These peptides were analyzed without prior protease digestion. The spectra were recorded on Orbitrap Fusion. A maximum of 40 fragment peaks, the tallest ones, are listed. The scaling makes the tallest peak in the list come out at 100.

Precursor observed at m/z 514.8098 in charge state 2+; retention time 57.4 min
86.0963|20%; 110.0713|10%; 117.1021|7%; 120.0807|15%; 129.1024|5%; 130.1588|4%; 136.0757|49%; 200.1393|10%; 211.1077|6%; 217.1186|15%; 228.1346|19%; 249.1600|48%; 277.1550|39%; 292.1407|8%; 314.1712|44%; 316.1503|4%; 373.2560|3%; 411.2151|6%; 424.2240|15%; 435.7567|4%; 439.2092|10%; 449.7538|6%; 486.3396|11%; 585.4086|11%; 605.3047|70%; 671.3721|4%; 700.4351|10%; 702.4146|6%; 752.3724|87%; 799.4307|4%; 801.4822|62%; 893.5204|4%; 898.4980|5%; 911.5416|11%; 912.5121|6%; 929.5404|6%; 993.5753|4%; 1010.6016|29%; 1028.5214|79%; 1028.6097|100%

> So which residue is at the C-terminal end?
Valine, written V.

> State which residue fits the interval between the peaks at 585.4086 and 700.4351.
With a residue mass of 115.0269, aspartate (D) matches the gap of 115.0265.

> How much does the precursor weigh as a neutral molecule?
1027.605 Da, which is the difference m/z − 1.00728 multiplied by 2.

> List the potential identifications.
- VQTDVLVRV 99%

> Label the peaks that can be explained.
y3+ +VRV 373.2560, y4+ +L 486.3396, y5+ +V 585.4086, y6+ +D 700.4351, y7+ +T 801.4822, y8+ +Q 929.5404, b2+ +VQ 228.1346, y8-NH3+ 912.5121, b2-NH3+ 211.1077, b8-H2O+ 893.5204, a2+ 200.1393, parent+ 1028.6097, internal TDV 316.1503, immonium L/I 86.0963
Probable second peptide in the scan: YLFPGHPPT/2 at m/z 514.77, with y2+ 217.1186, b2+ 277.1550, y3+ 314.1712, b3+ 424.2240, y6+ 605.3047, y7+ 752.3724